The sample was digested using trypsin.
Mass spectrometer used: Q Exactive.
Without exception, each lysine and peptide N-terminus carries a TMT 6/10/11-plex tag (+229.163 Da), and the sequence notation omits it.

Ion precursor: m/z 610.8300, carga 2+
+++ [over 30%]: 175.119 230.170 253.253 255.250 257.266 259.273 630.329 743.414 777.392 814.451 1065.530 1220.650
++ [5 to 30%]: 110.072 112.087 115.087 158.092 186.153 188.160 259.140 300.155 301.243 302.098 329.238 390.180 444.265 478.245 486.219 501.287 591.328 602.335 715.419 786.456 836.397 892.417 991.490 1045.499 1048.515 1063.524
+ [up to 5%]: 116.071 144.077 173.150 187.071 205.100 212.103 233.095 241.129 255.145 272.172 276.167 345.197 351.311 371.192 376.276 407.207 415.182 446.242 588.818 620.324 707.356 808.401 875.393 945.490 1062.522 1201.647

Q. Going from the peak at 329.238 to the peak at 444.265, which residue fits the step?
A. The spacing comes out at 115.027. That corresponds to aspartate (D), residue mass 115.027.

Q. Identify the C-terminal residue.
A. Arginine, written R.

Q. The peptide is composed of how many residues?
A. 9 residues.

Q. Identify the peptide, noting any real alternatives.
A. VDGELAMTR
Assignment confidence: almost certain
Could also be: none in contention

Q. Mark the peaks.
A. 112.087: imm(R-NH3); 158.092: y1-NH3; 175.119: y1; 230.170: tag ion; 259.140: y2-NH3; 276.167: y2; 300.155: int GEL; 301.243: a1; 302.098: int DGE; 329.238: b1; 371.192: int GELA; 390.180: y3-NH3; 407.207: y3; 415.182: int DGEL; 444.265: b2; 478.245: y4; 501.287: b3; 591.328: y5; 602.335: a4; 630.329: b4; 715.419: a5; 743.414: b5; 777.392: y7; 786.456: a6; 814.451: b6; 875.393: y8-NH3; 892.417: y8; 945.490: b7; 1220.650: p

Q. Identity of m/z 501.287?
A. That's b3 at m/z 501.287, in other words the first 3 residues (VDG), charge 1+.

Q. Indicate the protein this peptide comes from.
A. protein-serine/threonine phosphatase (KIW84_072364, A0A9D4ZU94, Pisum sativum), residues 230 to 238.

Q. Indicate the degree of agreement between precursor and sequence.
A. Since the calculated m/z is 610.8290, the error works out to +1.7 ppm.